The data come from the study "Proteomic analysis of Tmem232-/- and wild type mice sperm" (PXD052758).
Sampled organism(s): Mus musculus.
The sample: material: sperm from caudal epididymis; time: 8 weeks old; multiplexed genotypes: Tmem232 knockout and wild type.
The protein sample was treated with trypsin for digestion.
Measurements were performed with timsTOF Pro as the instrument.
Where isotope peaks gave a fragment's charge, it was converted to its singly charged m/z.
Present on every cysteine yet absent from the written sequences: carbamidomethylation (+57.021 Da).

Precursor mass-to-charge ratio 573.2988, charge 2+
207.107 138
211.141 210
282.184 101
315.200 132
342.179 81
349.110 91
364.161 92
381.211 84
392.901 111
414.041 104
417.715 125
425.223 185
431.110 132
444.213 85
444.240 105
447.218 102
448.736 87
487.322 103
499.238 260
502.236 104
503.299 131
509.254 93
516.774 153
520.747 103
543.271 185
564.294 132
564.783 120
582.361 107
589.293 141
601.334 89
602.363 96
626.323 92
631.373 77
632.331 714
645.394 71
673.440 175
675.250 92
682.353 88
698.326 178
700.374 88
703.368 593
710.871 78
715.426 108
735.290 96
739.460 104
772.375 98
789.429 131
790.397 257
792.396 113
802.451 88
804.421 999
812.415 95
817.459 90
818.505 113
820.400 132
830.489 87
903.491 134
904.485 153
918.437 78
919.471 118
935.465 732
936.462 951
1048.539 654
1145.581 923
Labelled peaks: 211.14 (b2), 342.18 (b3), 425.22 (b4-18), 503.30 (y5), 564.29 (parent-18^2+), 564.78 (parent-17^2+), 632.33 (y6), 703.37 (y7), 804.42 (y8), 918.44 (y9-17), 935.47 (y9), 1048.54 (y10)
Leading candidate: PLMTAEGLGTR
How sure: 99%
PTMs: none; Precursor error: -7.0 ppm; Cleavages seen: 6 of 10; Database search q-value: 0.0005; Protein match: Pyridoxal-dependent decarboxylase domain-containing protein 1 (Pdxdc1, Q99K01); Protein positions: 461-471; Observed mass: 1144.583 Da; Peptide ends: one end was not made by the enzyme